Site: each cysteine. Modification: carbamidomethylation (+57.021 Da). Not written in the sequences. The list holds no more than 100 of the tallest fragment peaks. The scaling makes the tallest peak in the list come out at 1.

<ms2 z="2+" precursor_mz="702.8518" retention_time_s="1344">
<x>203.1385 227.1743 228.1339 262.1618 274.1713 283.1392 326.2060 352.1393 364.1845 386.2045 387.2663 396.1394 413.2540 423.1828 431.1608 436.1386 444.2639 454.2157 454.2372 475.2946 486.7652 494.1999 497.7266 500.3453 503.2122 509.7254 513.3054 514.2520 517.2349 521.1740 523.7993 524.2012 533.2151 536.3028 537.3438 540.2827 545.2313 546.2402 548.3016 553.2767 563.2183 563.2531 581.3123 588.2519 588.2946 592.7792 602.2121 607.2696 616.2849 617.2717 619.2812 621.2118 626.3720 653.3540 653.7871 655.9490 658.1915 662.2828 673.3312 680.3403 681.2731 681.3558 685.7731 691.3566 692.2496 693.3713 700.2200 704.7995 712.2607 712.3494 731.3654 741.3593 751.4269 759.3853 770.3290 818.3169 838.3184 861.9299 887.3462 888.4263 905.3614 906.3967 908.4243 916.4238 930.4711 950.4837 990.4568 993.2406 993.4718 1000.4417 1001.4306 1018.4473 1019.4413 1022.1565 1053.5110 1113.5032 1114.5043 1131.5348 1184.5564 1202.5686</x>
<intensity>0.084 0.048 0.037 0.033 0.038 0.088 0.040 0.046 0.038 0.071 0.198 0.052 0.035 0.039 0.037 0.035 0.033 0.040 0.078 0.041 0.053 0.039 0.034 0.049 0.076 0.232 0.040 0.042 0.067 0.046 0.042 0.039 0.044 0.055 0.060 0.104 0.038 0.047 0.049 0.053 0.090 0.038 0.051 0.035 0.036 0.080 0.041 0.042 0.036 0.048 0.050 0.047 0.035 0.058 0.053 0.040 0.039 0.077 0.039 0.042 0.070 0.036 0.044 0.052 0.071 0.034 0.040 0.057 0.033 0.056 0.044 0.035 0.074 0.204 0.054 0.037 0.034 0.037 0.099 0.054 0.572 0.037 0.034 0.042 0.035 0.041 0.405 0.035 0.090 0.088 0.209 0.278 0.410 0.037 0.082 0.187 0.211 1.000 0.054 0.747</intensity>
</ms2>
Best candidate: VNTAEM(ox)GDAIIAAL
Chance of being right: 90%
PTMs: oxidation on M6 | Calculated monoisotopic mass: 1403.6966 Da | Share of listed intensity explained: 49% | Cleavages seen: 6 of 13 | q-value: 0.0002 | From protein: 3-isopropylmalate dehydrogenase (leuB, B2UQ84) | Protein positions: 356-369 | Protein's organism: Akkermansia muciniphila | Residues whose order the peaks leave open: V1-A4, E5-M6, G7-A9, A13-L14
Ion assignments:
| m/z | ion |
|---|---|
| 203.1385 | y2 |
| 227.1743 | int II |
| 274.1713 | y3 |
| 386.2045 | b4 |
| 387.2663 | y4 |
| 500.3453 | y5 |
| 662.2828 | b6 |
| 770.3290 | b8-CH4SO |
| 887.3462 | b9-H2O |
| 905.3614 | b9 |
| 990.4568 | a10 |
| 1000.4417 | b10-H2O |
| 1001.4306 | b10-NH3 |
| 1018.4473 | b10 |
| 1113.5032 | b11-H2O |
| 1114.5043 | b11-NH3 |
| 1131.5348 | b11 |
| 1184.5564 | b12-H2O |
| 1202.5686 | b12 |

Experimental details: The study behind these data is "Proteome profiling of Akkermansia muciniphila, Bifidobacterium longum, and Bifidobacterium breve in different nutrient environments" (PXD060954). Sample from Akkermansia muciniphila ATCC BAA-835. Conditions of this sample: strain: ATCC BAA-835; treatment: monoculture; medium: BHI base medium; material: cell pellet; time: 24 h. The digesting enzyme was trypsin. Instrument = timsTOF Pro.